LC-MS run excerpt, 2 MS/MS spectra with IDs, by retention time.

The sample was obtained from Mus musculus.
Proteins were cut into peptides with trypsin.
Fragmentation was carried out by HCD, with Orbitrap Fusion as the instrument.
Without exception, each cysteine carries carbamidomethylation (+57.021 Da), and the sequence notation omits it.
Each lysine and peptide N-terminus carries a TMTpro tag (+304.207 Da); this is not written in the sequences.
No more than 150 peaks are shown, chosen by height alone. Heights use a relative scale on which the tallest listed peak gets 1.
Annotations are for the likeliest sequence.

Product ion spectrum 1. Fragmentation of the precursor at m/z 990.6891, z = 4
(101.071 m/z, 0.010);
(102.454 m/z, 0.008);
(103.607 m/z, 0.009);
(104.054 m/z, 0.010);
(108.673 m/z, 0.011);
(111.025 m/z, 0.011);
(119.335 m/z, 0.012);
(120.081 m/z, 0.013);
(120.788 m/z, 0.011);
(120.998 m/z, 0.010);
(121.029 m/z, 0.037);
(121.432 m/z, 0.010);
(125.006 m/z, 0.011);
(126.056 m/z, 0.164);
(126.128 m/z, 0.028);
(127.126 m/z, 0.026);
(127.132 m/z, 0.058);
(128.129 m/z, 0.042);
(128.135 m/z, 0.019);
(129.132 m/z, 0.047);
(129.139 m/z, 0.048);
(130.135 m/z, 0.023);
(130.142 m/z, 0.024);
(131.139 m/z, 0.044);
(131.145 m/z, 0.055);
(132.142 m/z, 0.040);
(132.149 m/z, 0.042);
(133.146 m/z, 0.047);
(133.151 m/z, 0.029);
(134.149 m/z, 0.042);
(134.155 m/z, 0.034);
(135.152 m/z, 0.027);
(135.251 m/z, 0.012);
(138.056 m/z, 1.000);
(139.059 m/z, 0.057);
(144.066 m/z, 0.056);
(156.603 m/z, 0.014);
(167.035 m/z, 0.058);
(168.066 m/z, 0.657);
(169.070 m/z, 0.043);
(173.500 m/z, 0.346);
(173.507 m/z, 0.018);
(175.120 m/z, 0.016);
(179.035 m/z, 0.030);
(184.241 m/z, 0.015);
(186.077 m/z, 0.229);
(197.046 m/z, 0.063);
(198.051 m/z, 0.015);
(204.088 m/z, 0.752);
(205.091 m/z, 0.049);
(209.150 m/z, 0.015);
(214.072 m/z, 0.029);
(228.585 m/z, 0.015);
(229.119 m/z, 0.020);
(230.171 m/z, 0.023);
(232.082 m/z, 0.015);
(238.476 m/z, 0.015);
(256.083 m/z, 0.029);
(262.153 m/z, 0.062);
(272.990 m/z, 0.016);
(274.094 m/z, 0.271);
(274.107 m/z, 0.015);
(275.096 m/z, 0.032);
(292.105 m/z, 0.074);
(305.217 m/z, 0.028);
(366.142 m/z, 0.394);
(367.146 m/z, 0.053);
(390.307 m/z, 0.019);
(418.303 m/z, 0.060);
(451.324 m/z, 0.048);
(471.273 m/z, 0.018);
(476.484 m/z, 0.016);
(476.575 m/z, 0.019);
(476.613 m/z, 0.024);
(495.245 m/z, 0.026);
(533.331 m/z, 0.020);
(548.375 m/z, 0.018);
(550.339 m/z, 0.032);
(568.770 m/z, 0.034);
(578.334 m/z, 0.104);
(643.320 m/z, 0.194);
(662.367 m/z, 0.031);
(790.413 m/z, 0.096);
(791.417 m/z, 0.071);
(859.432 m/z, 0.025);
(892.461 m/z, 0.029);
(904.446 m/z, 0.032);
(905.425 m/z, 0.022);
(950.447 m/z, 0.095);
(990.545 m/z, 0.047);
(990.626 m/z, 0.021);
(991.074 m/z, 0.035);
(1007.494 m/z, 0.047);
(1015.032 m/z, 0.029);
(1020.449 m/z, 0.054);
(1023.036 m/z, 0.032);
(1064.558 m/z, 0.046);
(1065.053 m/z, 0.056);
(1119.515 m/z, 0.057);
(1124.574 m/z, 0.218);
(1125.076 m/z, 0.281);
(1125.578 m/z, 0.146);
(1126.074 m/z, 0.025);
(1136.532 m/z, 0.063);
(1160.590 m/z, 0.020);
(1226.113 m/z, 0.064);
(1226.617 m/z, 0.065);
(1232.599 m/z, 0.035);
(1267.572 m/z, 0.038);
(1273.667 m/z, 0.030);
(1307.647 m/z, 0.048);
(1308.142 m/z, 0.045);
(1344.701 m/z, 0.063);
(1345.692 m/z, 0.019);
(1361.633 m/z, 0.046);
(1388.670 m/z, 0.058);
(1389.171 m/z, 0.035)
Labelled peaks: 175.120 -> y1 +R, 262.153 -> y2 +S, 418.303 -> b1 +L, 578.334 -> b2 +C, 790.413 -> b4 +PD, 950.447 -> b5 +C, 1160.590 -> b7 +PL, 1273.667 -> b8 +L, 1344.701 -> b9 +A, 390.307 -> a1, 550.339 -> a2, 138.056 -> HexNAc fragment oxonium, 144.066 -> HexNAc fragment oxonium, 168.066 -> HexNAc-2H2O oxonium, 186.077 -> HexNAc-H2O oxonium, 204.088 -> HexNAc oxonium, 274.094 -> NeuAc-H2O oxonium, 292.105 -> NeuAc oxonium, 366.142 -> HexHexNAc oxonium, 1023.036 -> Y0++, 1124.574 -> Y1++, 1226.113 -> Y2++, 305.217 -> tag ion, 126.128 -> reporter, 127.126 -> reporter, 127.132 -> reporter, 128.129 -> reporter, 128.135 -> reporter, 129.132 -> reporter, 129.139 -> reporter, 130.135 -> reporter, 130.142 -> reporter, 131.139 -> reporter, 131.145 -> reporter, 132.142 -> reporter, 132.149 -> reporter, 133.146 -> reporter, 133.151 -> reporter, 134.149 -> reporter, 134.155 -> reporter, 135.152 -> reporter, 139.059 -> HexNAc fragment oxonium 13C, 169.070 -> HexNAc-2H2O oxonium 13C, 205.091 -> HexNAc oxonium 13C, 275.096 -> NeuAc-H2O oxonium 13C, 367.146 -> HexHexNAc oxonium 13C, 791.417 -> b4 13C, 1125.076 -> Y1++ 13C, 1125.578 -> Y1++ 13C2, 1126.074 -> Y1++ 13C3, 1226.617 -> Y2++ 13C
Best candidate: LCPDCPLLAPLN(+1913.68)DSR via the M+1 peak (90%)
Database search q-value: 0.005; Organism: Bos taurus; Measured neutral mass: 3958.727 Da (M+1 peak)

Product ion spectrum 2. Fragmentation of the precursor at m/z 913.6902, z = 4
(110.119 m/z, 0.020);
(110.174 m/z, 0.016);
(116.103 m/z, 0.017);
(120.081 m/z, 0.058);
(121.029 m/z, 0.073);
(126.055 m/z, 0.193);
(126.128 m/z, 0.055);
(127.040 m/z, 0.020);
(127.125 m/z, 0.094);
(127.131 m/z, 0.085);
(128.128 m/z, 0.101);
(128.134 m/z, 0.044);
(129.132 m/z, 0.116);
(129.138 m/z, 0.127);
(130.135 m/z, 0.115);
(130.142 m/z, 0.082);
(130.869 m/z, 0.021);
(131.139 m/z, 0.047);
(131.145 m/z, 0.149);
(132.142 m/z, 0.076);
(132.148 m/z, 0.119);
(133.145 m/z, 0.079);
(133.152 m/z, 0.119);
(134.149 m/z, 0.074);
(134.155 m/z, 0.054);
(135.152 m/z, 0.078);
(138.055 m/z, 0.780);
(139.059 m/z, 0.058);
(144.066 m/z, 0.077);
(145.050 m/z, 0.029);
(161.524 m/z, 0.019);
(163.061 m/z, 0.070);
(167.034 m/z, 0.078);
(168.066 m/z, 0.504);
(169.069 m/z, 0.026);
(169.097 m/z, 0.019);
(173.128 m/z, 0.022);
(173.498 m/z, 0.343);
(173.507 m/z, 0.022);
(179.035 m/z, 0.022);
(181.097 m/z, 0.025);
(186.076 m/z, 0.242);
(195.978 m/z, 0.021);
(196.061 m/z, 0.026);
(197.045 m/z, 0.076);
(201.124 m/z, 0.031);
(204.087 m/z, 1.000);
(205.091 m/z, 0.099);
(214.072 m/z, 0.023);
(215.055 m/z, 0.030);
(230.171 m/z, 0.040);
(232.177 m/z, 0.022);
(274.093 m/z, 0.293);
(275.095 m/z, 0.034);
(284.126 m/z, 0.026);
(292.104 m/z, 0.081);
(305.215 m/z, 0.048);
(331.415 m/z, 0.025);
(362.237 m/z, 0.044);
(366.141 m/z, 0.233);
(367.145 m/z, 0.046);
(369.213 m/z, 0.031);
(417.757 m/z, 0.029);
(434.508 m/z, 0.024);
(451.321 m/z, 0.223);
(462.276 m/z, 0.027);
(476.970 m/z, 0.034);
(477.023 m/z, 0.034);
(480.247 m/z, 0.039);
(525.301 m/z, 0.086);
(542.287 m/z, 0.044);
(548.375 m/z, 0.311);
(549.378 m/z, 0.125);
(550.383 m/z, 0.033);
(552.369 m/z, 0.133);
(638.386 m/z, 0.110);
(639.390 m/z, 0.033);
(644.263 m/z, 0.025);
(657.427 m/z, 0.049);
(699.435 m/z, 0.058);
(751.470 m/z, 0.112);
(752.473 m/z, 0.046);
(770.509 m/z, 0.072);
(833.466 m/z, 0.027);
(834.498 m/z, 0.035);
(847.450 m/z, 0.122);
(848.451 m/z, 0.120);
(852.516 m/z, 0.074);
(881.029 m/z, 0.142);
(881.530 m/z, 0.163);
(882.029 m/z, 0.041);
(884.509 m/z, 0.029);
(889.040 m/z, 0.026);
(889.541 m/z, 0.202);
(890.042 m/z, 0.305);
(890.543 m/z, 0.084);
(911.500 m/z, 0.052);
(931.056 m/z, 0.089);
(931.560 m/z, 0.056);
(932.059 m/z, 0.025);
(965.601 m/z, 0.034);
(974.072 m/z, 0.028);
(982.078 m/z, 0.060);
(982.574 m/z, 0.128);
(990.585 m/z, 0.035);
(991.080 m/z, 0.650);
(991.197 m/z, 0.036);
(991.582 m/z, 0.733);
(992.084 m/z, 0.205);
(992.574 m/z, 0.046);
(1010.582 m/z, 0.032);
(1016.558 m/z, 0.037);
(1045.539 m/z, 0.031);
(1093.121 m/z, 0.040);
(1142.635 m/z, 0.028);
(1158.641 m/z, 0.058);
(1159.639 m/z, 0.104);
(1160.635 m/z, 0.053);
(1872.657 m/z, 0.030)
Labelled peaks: 451.321 -> y1 +K, 552.369 -> y2 +T, 699.435 -> y3 +F, 362.237 -> b1 +G, 525.301 -> b2 +Y, 638.386 -> b3 +L, 751.470 -> b4 +L, 852.516 -> b5 +T, 965.601 -> b6 +L, 1010.582 -> y6-NH3, 138.055 -> HexNAc fragment oxonium, 144.066 -> HexNAc fragment oxonium, 168.066 -> HexNAc-2H2O oxonium, 186.076 -> HexNAc-H2O oxonium, 204.087 -> HexNAc oxonium, 274.093 -> NeuAc-H2O oxonium, 292.104 -> NeuAc oxonium, 366.141 -> HexHexNAc oxonium, 889.541 -> Y0++, 991.080 -> Y1++, 120.081 -> immonium F, 305.215 -> tag ion, 126.128 -> reporter, 127.125 -> reporter, 127.131 -> reporter, 128.128 -> reporter, 128.134 -> reporter, 129.132 -> reporter, 129.138 -> reporter, 130.135 -> reporter, 130.142 -> reporter, 131.139 -> reporter, 131.145 -> reporter, 132.142 -> reporter, 132.148 -> reporter, 133.145 -> reporter, 133.152 -> reporter, 134.149 -> reporter, 134.155 -> reporter, 135.152 -> reporter, 139.059 -> HexNAc fragment oxonium 13C, 169.069 -> HexNAc-2H2O oxonium 13C, 205.091 -> HexNAc oxonium 13C, 275.095 -> NeuAc-H2O oxonium 13C, 367.145 -> HexHexNAc oxonium 13C, 639.390 -> b3 13C, 752.473 -> b4 13C, 890.042 -> Y0++ 13C, 890.543 -> Y0++ 13C2, 991.582 -> Y1++ 13C, 992.084 -> Y1++ 13C2
Best candidate: GYLLTLN(+1872.65)FTK via the M+1 peak (90%)
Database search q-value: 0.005; Organism: Mus musculus; Measured neutral mass: 3650.732 Da (M+1 peak)